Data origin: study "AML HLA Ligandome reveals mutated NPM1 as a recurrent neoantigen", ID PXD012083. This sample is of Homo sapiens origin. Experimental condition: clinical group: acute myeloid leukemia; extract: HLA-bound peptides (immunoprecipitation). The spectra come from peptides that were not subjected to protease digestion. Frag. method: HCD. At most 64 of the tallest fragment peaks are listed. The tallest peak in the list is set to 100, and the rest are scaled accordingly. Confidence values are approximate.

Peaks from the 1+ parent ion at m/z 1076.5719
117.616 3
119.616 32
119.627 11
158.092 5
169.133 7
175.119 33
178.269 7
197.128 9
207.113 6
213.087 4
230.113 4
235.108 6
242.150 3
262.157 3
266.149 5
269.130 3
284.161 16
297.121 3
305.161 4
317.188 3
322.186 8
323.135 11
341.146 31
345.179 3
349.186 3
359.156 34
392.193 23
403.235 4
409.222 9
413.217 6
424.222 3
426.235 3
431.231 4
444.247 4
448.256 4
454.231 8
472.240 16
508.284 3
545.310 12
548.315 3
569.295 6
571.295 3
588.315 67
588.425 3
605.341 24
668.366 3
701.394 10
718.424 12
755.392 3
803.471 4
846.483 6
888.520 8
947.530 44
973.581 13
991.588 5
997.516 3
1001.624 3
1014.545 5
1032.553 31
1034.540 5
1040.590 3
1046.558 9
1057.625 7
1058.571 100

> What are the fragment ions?
parent-18 at 1058.57, y5-17 at 588.32, y8 at 947.53, b3 at 359.16, y1 at 175.12, y5 at 605.34, b4 at 472.24, internal PVS at 284.16, y6 at 718.42, y6-17 at 701.39, y3 at 409.22, internal PV at 197.13, y2 at 322.19, b4-18 at 454.23, internal PV-28 at 169.13, internal SF at 235.11, internal SF-28 at 207.11, b5 at 569.30, y7 at 846.48, internal PVS-18 at 266.15, internal TQ at 230.11, internal PVSF at 431.23, a4 at 444.25, internal QL at 242.15, b7 at 755.39, y4 at 508.28, b6 at 668.37

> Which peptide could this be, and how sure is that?
ETQLPVSFR
Match confidence: 0.99

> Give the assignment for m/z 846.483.
Peak at m/z 846.483, assigned y7: the last 7 residues (QLPVSFR), charge 1+.